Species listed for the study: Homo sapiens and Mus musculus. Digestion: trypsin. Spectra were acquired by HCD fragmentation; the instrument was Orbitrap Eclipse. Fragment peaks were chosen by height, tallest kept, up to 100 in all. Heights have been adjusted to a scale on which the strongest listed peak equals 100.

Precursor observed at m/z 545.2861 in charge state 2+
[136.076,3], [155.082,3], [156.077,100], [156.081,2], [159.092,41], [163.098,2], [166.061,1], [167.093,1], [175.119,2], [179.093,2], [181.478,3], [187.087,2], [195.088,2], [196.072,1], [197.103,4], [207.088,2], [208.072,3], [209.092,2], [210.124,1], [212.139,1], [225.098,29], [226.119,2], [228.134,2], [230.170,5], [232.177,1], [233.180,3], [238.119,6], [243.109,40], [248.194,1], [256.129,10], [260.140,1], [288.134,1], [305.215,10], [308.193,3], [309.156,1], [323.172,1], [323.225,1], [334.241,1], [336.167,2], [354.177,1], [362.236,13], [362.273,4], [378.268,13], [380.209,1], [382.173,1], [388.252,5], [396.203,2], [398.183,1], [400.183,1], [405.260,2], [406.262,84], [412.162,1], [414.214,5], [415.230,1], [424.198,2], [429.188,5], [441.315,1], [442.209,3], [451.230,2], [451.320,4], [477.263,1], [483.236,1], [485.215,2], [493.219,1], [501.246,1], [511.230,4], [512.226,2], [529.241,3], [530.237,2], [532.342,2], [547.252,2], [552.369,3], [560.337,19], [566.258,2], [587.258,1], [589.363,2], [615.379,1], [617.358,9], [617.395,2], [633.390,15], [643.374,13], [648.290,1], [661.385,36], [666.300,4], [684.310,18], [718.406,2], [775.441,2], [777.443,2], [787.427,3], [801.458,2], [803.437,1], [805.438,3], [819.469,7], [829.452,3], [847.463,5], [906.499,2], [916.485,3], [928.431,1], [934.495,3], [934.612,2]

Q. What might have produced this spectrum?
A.
  [TMTpro]-TPGTWSH, near certain

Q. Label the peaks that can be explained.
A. 156.077 -> y1, 406.262 -> b1, 159.092 -> W immonium, 243.109 -> y2, 661.385 -> b4, 225.098 -> y2-H2O, 560.337 -> b3, 684.310 -> y6, 633.390 -> a4, 643.374 -> b4-H2O, 378.268 -> a1, 256.129 -> internal PGT, 305.215 -> tag ion, 819.469 -> a5, 238.119 -> internal PGT-H2O, 847.463 -> b5, 429.188 -> y3, 666.300 -> y6-H2O, 442.209 -> internal PGTW, 529.241 -> internal PGTWS, 155.082 -> internal PG, 934.495 -> b6, 829.452 -> b5-H2O, 916.485 -> b6-H2O, 906.499 -> a6, 532.342 -> a3, 530.237 -> y4, 512.226 -> y4-H2O, 587.258 -> y5, 260.140 -> internal TW-CO, 288.134 -> internal TW

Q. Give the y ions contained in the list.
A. y1, y2, y3, y4, y5 and y6.

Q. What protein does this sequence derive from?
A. Aspartate aminotransferase, cytoplasmic (Got1, P05201, Mus musculus), residues 347 to 353.